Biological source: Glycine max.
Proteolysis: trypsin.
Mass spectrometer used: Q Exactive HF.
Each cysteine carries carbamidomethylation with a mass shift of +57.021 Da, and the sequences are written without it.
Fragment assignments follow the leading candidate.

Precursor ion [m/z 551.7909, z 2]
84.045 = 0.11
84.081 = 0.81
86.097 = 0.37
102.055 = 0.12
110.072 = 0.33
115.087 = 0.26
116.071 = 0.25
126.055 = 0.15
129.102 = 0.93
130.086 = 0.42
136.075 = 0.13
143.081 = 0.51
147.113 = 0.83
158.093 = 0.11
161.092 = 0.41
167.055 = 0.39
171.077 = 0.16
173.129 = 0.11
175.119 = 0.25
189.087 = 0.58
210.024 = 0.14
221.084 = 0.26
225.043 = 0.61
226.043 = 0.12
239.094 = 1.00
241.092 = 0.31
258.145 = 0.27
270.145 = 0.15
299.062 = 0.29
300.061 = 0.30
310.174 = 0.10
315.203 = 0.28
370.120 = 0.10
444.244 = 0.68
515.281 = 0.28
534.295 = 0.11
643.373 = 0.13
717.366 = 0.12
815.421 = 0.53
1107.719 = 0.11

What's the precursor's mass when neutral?
1101.567 Da, from (m/z − 1.00728) × 2.

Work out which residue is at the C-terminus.
Lysine, i.e. K.

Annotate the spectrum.
imm(E-H2O): 84.045
imm(K-NH3): 84.081
imm(E): 102.055
y1-H2O: 129.102
y1-NH3: 130.086
y1: 147.113
a2: 161.092
b2-H2O: 171.077
b2: 189.087
y5^2: 258.145
b3-H2O: 270.145
y4: 444.244
y5: 515.281
y6: 643.373
y8: 815.421

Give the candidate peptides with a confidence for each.
STVGDKAPAEK [0.99]

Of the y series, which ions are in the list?
y1, y4, y5, y6 and y8.

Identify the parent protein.
Histone H2B (GLYMA_12G065100, I1LQT0), residues 20 to 30; the same sequence is also encoded elsewhere (other genes: 3).

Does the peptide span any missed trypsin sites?
It contains 1, located after K6.